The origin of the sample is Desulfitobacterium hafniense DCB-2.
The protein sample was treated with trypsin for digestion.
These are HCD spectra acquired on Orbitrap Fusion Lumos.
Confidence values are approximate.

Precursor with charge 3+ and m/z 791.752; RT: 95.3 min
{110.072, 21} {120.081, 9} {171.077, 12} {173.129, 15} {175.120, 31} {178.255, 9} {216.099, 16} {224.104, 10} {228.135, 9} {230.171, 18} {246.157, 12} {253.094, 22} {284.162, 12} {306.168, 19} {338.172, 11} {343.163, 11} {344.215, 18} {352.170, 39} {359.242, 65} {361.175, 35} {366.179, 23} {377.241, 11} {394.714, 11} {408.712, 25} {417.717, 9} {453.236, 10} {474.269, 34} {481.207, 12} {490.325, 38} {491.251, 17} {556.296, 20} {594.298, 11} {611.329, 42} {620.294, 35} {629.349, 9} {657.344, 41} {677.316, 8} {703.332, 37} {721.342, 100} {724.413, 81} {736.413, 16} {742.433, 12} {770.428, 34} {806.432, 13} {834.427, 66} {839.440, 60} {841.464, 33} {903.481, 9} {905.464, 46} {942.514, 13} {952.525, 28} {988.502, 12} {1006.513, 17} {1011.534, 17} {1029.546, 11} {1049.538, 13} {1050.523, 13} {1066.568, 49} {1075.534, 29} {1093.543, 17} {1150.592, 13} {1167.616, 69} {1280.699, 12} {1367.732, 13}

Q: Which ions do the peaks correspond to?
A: 175.120 (y1 +R); 246.157 (y2 +A); 359.242 (y3 +I); 474.269 (y4 +D); 611.329 (y5 +H); 306.168 (y5++); 724.413 (y6 +I); 839.440 (y7 +D); 952.525 (y8 +L); 1066.568 (y9 +N); 1167.616 (y10 +T); 1280.699 (y11 +I); 1367.732 (y12 +S); 344.215 (b1 +[+229.1629]-N); 491.251 (b2 +M[+15.9949]); 620.294 (b3 +E); 721.342 (b4 +T); 834.427 (b5 +I); 905.464 (b6 +A); 1006.513 (b7 +T); 1093.543 (b8 +S); 594.298 (y5-NH3); 1049.538 (y9-NH3); 1150.592 (y10-NH3); 556.296 (b3-CH4SO); 657.344 (b4-CH4SO); 703.332 (b4-H2O); 770.428 (b5-CH4SO); 841.464 (b6-CH4SO); 942.514 (b7-CH4SO); 988.502 (b7-H2O); 1029.546 (b8-CH4SO); 1075.534 (b8-H2O); 806.432 (a5); 216.099 (internal TN); 228.135 (internal NL); 253.094 (internal HD); 343.163 (internal NLD); 366.179 (internal DIH); 481.207 (internal DIHD); 110.072 (imm H); 230.171 (intact tag)

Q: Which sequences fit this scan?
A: [+229.1629]-NM[+15.9949]ETIATSITNLDIHDIAR
Chance of being right: 0.99

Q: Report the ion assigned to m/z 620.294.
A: The ion b3 gives the peak at m/z 620.294; it corresponds to the first 3 residues (NME), charge 1+.